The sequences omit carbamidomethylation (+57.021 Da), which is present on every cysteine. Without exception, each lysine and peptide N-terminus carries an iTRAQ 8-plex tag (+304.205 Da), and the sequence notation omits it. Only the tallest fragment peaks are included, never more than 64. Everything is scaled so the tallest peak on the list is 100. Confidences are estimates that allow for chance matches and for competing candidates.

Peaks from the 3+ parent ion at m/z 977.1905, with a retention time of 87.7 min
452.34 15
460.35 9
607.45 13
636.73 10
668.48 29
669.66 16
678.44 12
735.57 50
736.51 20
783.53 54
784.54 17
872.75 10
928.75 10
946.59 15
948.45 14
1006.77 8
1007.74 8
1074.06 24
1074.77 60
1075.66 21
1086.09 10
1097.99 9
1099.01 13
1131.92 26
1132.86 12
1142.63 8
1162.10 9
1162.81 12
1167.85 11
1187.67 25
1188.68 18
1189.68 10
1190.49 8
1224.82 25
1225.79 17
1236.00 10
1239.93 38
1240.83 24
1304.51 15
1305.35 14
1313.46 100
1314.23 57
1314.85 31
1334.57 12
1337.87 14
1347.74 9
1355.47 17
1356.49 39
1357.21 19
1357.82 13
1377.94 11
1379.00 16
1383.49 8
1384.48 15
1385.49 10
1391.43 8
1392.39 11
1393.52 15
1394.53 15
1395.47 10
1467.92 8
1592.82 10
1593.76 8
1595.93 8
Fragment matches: 452.34 is b1, 460.35 is y4, 607.45 is y5, 668.48 is b3, 678.44 is y6, 735.57 is y7, 736.51 is y7 M+1, 783.53 is b4, 784.54 is b4 M+1, 928.75 is y14^2, 946.59 is b5, 1074.06 is y16^2, 1131.92 is y17^2, 1162.10 is b15^2, 1167.85 is y8, 1187.67 is b7, 1188.68 is b7 M+1, 1224.82 is y9, 1225.79 is y9 M+1, 1236.00 is b16^2, 1239.93 is y19^2, 1337.87 is y10, 1592.82 is b10, 1593.76 is b10 M+1, 1595.93 is y12
Peptide: FTDDYQLFEELGKGAFSVVR
Estimated confidence: 0.99
Could also be: none
PTMs: only the fixed ones
Elemental formula: C121[13C]14H205N31[15N]2O39
Calculated mass: 2928.5483 Da
Bond coverage: 14 of 19
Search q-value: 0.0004
Source protein: Calcium/calmodulin-dependent protein kinase type II subunit gamma (Camk2g, P11730)
Position in protein: 10-29
Stretches of unproven order: T2-D3, S17-R20

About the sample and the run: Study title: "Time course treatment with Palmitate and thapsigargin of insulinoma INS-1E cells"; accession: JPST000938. Sample origin: Rattus rattus. The sample: material: INS-1E insulinoma cells; strain: INS-1E. The digest was prepared with trypsin. MS2 spectra: CID, acquired on LTQ Orbitrap Velos. MS2 resolution: low (0.5 m/z tolerance).